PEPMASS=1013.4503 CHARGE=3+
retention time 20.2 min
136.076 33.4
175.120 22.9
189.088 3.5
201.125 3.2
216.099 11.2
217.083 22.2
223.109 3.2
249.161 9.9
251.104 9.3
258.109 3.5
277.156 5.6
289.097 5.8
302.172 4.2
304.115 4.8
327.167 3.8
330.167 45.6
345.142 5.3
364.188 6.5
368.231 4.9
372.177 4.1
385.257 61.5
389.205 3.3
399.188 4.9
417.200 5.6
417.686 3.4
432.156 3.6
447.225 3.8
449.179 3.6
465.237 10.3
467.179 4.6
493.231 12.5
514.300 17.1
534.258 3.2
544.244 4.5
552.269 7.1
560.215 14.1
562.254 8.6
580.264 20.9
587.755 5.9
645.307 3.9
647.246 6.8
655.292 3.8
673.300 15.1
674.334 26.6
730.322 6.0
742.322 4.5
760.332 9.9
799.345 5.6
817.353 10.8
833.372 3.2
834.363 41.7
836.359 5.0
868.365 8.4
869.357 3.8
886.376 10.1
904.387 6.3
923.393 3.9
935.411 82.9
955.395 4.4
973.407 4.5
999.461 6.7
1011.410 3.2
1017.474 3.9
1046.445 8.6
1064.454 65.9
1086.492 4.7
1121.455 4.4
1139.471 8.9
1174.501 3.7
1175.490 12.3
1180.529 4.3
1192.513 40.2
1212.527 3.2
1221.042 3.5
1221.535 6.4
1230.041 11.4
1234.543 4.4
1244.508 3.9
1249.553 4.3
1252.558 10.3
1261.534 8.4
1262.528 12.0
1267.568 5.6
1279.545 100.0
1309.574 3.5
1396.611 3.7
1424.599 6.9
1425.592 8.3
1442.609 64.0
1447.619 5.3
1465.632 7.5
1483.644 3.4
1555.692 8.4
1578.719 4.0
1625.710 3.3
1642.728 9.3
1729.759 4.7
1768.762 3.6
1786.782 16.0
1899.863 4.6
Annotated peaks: 175.120 (y1 +R) | 385.257 (y3 +PI) | 514.300 (y4 +E) | 674.334 (y5 +C(cam)) | 834.363 (y6 +C(cam)) | 417.686 (y6^2) | 935.411 (y7 +T) | 1064.454 (y8 +E) | 1192.513 (y9 +Q) | 1279.545 (y10 +S) | 1442.609 (y11 +Y) | 1555.692 (y12 +L) | 1642.728 (y13 +S) | 1729.759 (y14 +S) | 1786.782 (y15 +G) | 1899.863 (y16 +L) | 1230.041 (y21^2) | 217.083 (b2 +TD) | 330.167 (b3 +L) | 493.231 (b4 +Y) | 580.264 (b5 +S) | 1011.410 (b9) | 1139.471 (b10 +Q) | 1252.558 (b11 +L) | 1309.574 (b12 +G) | 1396.611 (b13 +S) | 1483.644 (b14 +S) | 368.231 (y3-NH3) | 1046.445 (y8-H2O) | 1174.501 (y9-H2O) | 1175.490 (y9-NH3) | 587.755 (y9-H2O^2) | 1261.534 (y10-H2O) | 1262.528 (y10-NH3) | 1424.599 (y11-H2O) | 1425.592 (y11-NH3) | 1625.710 (y13-NH3) | 1768.762 (y15-H2O) | 1221.042 (y21-H2O^2) | 1221.535 (y21-NH3^2) | 562.254 (b5-H2O) | 833.372 (b8-H2O) | 1121.455 (b10-H2O) | 1234.543 (b11-H2O) | 1465.632 (b14-H2O) | 1578.719 (b15-H2O) | 189.088 (a2) | 302.172 (a3) | 465.237 (a4) | 552.269 (a5) | 201.125 (internal SL) | 216.099 (internal SQ) | 223.109 (internal YS-CO) | 249.161 (internal LY-CO) | 251.104 (internal YS) | 258.109 (internal QE) | 277.156 (internal LY) | 289.097 (internal C(cam)Q) | 345.142 (internal SQE) | 364.188 (internal LYS) | 432.156 (internal PSSC(cam)) | 560.215 (internal PSSC(cam)Q) | 673.300 (internal PSSC(cam)QL) | 136.076 (immonium Y)
Leading candidate: TDLYSPSSC(cam)QLGSSLYSQETC(cam)C(cam)EPIR (confident)
PTMs: carbamidomethylation on C9, carbamidomethylation on C21 and carbamidomethylation on C22 | Theoretical neutral mass: 3037.3103 Da | Backbone bonds with an ion: 20 of 25 | Neutral mass: 3037.329 Da | Order not fixed by the main ion series: T1-D2, P6-C9, P24-I25

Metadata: The digest was prepared with trypsin. Data were collected with HCD fragmentation on Orbitrap Fusion Lumos.